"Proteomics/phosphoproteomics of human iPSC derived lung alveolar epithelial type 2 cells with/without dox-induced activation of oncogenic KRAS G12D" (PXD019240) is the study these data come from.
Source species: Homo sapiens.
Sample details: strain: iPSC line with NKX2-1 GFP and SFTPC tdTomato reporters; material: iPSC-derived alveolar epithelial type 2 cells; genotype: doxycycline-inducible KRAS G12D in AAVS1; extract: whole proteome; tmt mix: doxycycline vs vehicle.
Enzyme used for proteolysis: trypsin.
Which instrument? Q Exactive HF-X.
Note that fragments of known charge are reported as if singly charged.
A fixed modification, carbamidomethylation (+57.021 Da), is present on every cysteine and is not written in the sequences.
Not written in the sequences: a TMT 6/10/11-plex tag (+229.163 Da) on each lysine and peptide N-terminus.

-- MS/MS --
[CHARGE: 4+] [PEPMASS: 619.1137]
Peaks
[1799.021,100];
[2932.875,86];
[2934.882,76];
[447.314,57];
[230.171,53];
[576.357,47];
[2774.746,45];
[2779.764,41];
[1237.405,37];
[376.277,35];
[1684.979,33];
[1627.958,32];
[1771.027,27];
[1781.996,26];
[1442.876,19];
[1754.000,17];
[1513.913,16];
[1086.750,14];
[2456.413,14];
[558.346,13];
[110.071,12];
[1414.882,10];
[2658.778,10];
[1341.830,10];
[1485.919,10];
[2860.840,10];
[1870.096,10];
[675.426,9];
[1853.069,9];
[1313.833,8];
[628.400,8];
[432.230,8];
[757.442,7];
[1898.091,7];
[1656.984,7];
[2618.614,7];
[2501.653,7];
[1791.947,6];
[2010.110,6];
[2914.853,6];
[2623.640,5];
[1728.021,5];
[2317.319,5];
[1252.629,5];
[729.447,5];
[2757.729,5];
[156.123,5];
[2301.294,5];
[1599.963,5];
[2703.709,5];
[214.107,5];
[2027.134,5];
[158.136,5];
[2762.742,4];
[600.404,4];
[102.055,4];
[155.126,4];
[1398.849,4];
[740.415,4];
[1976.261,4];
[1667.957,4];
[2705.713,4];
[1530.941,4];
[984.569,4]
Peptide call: RIEELNKTANGNVEAK
ID confidence: 99%
Modified residues: only the fixed ones
Chemical formula: C98[13C]12H188N27[15N]3O33
Explained intensity: 55%
Residues whose order the peaks leave open: R1-E3, L5-N6
Peak annotations:
102.055,imm E
230.171,whole tag
376.277,y1
447.314,y2
558.346,y3-H2O
576.357,y3
600.404,a3
628.400,b3
675.426,y4
729.447,a4
740.415,b4-NH3
757.442,b4
984.569,b6
1313.833,a7
1341.830,b7
1414.882,a8
1442.876,b8
1485.919,a9
1513.913,b9
1599.963,a10
1627.958,b10
1656.984,a11
1667.957,b11-NH3
1684.979,b11
1771.027,a12
1781.996,b12-NH3
1799.021,b12
1870.096,a13
1898.091,b13
2010.110,b14-NH3
2027.134,b14